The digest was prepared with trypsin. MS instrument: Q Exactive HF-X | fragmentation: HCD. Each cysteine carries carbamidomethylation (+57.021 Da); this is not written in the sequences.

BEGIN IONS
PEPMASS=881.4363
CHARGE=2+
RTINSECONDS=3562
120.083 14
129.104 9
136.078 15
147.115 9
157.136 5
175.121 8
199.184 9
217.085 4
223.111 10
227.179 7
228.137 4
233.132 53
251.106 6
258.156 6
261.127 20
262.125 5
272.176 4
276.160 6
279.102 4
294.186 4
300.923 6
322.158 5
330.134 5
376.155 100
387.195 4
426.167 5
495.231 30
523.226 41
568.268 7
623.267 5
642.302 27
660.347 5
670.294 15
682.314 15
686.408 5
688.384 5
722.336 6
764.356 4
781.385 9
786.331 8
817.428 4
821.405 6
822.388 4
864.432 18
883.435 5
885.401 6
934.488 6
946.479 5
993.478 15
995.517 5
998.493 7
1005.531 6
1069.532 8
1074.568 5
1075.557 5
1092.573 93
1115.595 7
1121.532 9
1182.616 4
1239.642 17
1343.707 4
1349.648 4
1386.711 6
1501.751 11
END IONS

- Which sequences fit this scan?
  PYDFFPLTVNYEEK
Estimated confidence: very high, 99%

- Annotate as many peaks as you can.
  376.155: b3; 1092.573: y9; 233.132: a2; 523.226: b4; 495.231: a4; 642.302: a5; 261.127: b2; 1239.642: y10; 682.314: y5; 670.294: b5; 136.078: Y immonium; 120.083: F immonium; 1501.751: y12; 147.115: y1; 781.385: y6; 129.104: y1-18; 568.268: y4; 251.106: int YD-28; 1386.711: y11; 276.160: y2; 995.517: y8; 1074.568: y9-18; 387.195: y3-18; 764.356: y6-17; 279.102: int YD